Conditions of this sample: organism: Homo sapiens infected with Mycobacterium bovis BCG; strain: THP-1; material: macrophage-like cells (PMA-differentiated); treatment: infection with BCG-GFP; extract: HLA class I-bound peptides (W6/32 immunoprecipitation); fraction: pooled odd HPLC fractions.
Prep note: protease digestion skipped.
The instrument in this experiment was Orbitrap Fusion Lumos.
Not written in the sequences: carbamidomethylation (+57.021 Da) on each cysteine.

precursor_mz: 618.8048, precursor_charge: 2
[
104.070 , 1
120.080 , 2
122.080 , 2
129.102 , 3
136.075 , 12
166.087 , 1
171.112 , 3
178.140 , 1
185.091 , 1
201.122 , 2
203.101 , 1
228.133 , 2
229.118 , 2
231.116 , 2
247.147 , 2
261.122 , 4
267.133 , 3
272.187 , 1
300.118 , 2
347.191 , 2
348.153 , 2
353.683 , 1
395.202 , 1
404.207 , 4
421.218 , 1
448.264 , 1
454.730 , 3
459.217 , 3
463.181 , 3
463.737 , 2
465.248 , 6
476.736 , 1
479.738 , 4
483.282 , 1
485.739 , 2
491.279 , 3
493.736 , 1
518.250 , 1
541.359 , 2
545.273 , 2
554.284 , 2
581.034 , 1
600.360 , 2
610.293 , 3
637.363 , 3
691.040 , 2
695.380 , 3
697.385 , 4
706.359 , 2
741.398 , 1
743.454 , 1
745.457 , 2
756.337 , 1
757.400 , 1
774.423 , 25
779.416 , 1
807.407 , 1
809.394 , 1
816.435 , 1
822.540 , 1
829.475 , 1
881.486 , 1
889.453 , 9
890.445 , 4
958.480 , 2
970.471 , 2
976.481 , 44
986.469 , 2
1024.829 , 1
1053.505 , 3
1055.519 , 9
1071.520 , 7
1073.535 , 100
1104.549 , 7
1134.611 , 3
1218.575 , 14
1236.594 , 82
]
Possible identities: {"YPSDHRITTF": "99%"}
Mods: none
Bonds covered: 8 of 9
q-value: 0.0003
Protein: Homeobox protein Hox-A1 (HOXA1, P49639)
Protein positions: 28-37
Observed mass: 1235.595 Da
Residues the ladder does not order: I7-T8
Marked peaks: 1073.535 is y9+, 1236.594 is precursor+, 976.481 is y8+, 774.423 is y6+, 136.075 is imm Y, 889.453 is y7+, 1055.519 is y9-H2O+, 1071.520 is b9+, 261.122 is b2+, 479.738 is y8-H2O++, 610.293 is precursor-NH3++, 267.133 is y2+, 463.181 is b4+, 1053.505 is b9-H2O+, 637.363 is y5+, 300.118 is internal-PSD, 485.739 is b8++, 970.471 is b8+, 348.153 is b3+, 706.359 is internal-PSDHRI, 120.080 is imm F, 958.480 is y8-H2O+, 757.400 is y6-NH3+, 185.091 is internal-PS, 756.337 is b6+, 203.101 is internal-TT, 166.087 is y1+, 476.736 is b8-H2O++